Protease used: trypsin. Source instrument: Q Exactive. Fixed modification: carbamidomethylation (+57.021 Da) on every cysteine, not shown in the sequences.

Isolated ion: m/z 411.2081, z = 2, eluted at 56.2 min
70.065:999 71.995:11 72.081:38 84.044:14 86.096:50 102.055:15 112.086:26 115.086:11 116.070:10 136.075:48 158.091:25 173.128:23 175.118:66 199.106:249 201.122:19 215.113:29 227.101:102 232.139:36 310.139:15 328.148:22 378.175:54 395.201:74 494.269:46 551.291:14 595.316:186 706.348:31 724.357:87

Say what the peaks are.
70.065: immonium P; 72.081: immonium V; 84.044: immonium E-H2O; 102.055: immonium E; 112.086: immonium R-NH3; 136.075: immonium Y; 158.091: y1-NH3; 173.128: internal TV-CO; 175.118: y1; 199.106: a2; 201.122: internal TV; 215.113: y2-NH3; 227.101: b2; 232.139: y2; 310.139: b3-H2O; 328.148: b3; 378.175: y3-NH3; 395.201: y3; 494.269: y4; 595.316: y5; 706.348: y6-H2O; 724.357: y6

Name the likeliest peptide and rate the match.
PETVYGR (confidence 99%)

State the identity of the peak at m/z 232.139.
m/z 232.139 is labelled y2, which refers to the last 2 residues (GR), charge 1+.